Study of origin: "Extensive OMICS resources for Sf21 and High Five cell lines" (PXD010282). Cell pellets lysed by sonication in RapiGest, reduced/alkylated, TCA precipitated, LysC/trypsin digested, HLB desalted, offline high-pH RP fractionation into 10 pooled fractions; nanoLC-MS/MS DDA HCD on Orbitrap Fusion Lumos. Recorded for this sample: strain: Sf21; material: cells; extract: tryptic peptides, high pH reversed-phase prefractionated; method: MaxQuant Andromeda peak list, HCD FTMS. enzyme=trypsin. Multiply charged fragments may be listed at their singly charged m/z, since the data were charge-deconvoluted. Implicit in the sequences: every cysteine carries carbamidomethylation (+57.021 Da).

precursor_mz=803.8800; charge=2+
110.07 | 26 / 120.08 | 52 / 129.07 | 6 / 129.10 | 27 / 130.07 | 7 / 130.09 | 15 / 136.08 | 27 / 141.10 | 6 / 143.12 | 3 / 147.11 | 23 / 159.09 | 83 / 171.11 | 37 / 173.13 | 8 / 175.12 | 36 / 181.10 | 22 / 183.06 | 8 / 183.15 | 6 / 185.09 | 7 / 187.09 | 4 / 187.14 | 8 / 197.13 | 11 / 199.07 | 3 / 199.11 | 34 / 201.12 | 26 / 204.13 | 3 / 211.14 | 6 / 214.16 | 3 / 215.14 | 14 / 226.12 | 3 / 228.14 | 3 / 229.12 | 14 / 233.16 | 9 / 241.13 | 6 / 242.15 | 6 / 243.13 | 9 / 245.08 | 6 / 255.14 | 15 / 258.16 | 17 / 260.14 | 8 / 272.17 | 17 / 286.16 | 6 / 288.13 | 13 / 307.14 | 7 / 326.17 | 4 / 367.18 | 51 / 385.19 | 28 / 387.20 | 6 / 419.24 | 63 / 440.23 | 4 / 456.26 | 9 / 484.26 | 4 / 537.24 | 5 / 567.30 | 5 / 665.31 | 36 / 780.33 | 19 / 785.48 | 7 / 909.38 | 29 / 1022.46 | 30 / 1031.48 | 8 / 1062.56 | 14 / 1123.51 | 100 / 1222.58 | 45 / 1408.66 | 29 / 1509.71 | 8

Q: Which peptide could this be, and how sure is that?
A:
1. PTWVTIEDMDFPR (confident, 99%)

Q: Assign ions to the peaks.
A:
1123.51: y(9)
159.09: imm(W)
419.24: y(3)
120.08: imm(F)
367.18: b(3)-H2O
1222.58: y(10)
171.11: a(2)
175.12: y(1)
665.31: y(5)
199.11: b(2)
1022.46: y(8)
1408.66: y(11)
909.38: y(7)
385.19: b(3)
201.12: VT internal
181.10: b(2)-H2O
780.33: y(6)
272.17: y(2)
258.16: WV-CO internal
255.14: y(2)-NH3
215.14: TI internal
288.13: TW internal
197.13: TI-H2O internal
243.13: IE internal
456.26: a(4)
1509.71: y(12)
260.14: TW-CO internal
187.14: TI-CO internal
173.13: VT-CO internal
245.08: ED internal
387.20: TWV internal
286.16: WV internal
567.30: b(5)-H2O
484.26: b(4)

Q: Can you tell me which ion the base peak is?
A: The ion y(9) gives the peak at m/z 1123.51; it corresponds to the last 9 residues (TIEDMDFPR), charge 1+.